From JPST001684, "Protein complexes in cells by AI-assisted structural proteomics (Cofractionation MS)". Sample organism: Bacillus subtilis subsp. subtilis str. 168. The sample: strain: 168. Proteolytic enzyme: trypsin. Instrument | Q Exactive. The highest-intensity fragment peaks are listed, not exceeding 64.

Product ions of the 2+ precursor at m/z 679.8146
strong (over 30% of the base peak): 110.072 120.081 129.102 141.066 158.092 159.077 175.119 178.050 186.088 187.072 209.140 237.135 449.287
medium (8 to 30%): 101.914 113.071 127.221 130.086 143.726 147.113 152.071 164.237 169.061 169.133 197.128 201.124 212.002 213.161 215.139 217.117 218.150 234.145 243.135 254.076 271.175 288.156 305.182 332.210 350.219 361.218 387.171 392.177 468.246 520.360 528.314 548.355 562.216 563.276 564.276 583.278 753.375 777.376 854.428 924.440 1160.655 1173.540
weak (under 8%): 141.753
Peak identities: no assignments
Rank 1: no reliable match
Precursor neutral mass: 1357.615 Da